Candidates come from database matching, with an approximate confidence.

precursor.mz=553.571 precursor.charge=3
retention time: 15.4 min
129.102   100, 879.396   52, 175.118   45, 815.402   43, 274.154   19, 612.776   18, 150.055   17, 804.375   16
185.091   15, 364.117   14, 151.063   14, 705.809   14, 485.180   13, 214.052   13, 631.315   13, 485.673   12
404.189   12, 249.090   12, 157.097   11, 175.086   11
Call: TM[Oxidation]DAGC[Carbamidomethyl]KPYM[Oxidation]APER
Posterior probability: 90%
Lower-ranked matches: none in contention
Elemental formula: C67H107N19O24S3 | Theoretical neutral mass: 1657.6898 Da | Share of listed intensity explained: 46% | Bond coverage: 5 of 13 | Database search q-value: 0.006 | Source protein: Dual specificity mitogen-activated protein kinase kinase 3 (MAP2K3, P46734) | Position in protein: 222-235 | Measured neutral mass: 1657.691 Da | Residues the ladder does not order: T1-M2, G5-K7, P8-E13
Assignments:
129.102   100 <unassigned>, 879.396   52 <y7>, 175.118   45 <y1>, 815.402   43 <y7-64>, 274.154   19 <unassigned>, 612.776   18 <y10^2>, 150.055   17 <unassigned>, 804.375   16 <unassigned>
185.091   15 <b2-64>, 364.117   14 <b3>, 151.063   14 <unassigned>, 705.809   14 <y12^2>, 485.180   13 <unassigned>, 214.052   13 <unassigned>, 631.315   13 <unassigned>, 485.673   12 <unassigned>
404.189   12 <unassigned>, 249.090   12 <b2>, 157.097   11 <unassigned>, 175.086   11 <unassigned>

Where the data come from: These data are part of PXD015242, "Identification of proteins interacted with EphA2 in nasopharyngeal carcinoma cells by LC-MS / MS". Source organism: Homo sapiens. Sample conditions: strain: 5-8F nasopharyngeal carcinoma cell line; material: cell lysate; health: nasopharyngeal carcinoma; extract: anti-EphA2 co-immunoprecipitate, SDS-PAGE in-gel tryptic digest. Proteolytic enzyme: trypsin. Spectra were acquired by HCD fragmentation; the instrument was Q Exactive.